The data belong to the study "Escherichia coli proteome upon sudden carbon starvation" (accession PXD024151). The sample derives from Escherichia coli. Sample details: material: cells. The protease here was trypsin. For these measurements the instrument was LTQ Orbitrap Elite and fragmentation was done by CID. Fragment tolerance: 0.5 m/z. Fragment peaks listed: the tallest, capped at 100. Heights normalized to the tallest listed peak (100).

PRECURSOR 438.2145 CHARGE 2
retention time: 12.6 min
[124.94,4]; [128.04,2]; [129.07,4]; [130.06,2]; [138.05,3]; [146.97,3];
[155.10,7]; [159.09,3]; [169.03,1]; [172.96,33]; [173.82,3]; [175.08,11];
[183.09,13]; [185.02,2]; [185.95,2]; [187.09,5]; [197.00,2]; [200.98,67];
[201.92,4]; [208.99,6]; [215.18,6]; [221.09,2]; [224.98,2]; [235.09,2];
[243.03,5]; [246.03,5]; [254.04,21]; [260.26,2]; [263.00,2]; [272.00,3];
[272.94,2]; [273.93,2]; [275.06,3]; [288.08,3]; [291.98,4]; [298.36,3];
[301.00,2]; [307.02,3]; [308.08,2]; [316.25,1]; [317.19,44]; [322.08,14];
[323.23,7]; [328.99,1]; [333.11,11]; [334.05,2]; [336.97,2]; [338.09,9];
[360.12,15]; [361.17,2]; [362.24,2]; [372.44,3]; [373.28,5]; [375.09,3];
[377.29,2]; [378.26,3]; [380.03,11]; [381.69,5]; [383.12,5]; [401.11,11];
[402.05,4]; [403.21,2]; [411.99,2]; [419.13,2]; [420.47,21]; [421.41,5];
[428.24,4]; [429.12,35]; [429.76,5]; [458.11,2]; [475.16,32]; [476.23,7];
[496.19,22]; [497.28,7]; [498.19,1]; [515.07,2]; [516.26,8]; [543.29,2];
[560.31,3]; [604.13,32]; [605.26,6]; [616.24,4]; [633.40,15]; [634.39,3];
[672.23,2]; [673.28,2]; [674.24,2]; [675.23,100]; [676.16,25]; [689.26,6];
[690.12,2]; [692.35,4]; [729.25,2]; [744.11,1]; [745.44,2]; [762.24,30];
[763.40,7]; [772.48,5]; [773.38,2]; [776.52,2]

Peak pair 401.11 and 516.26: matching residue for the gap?
Taking the difference yields 115.15, in agreement with aspartate (D), residue mass 115.03.

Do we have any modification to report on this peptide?
No modifications to list.

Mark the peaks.
175.08  y1 +R
246.03  y2 +A
360.12  y3 +N
475.16  y4 +D
604.13  y5 +E
675.23  y6 +A
338.09  y6^2
762.24  y7 +S
200.98  b2 +LS
272.00  b3 +A
401.11  b4 +E
516.26  b5 +D
183.09  b2-H2O
254.04  b3-H2O
383.12  b4-H2O
172.96  a2
429.12  p-H2O^2
361.17  y3 isotope
402.05  b4 isotope
476.23  y4 isotope
605.26  y5 isotope
676.16  y6 isotope
763.40  y7 isotope

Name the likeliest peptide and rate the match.
1. LSAEDNAR - 0.90

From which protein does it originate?
Fe(3+) dicitrate transport ATP-binding protein FecE (fecE, P15031), residues 111 to 118.

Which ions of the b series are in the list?
b2, b3, b4 and b5.

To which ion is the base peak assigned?
The annotation at m/z 675.23 is y6, which stands for the last 6 residues (AEDNAR), charge 1+.